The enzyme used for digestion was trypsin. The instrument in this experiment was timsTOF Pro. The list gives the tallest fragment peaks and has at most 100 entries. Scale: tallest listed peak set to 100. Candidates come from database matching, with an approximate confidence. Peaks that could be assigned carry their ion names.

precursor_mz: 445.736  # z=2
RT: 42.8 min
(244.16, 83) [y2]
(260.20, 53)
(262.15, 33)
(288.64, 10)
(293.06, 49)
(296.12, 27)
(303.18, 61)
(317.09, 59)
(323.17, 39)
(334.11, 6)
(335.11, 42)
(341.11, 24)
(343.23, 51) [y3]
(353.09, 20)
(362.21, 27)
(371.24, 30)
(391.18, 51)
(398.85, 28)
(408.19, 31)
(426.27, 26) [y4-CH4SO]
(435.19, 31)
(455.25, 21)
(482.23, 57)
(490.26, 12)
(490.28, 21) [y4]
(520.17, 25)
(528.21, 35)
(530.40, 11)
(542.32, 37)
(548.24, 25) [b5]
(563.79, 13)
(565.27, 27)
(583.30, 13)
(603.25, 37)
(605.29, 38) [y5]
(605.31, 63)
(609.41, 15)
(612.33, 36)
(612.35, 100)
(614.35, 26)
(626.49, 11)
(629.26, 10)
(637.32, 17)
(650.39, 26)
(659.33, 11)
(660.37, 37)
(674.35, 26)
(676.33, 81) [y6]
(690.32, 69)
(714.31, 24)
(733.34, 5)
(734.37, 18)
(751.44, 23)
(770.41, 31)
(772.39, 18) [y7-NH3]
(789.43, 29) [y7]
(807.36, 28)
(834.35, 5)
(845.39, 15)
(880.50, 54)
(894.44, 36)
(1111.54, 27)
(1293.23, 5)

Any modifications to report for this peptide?
Yes, the peptide has oxidation on M5.

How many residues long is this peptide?
8 residues long.

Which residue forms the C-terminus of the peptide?
Lysine, i.e. K.

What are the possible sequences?
* TLADM(+15.99)VPK | 0.99

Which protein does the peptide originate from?
Vacuolar protein sorting-associated protein 1 (vps1, Q9URZ5), residues 609 to 616.

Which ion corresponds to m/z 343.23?
The peak at m/z 343.23 is the ion y3, which here means the last 3 residues (VPK), charge 1+.

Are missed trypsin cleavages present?
None.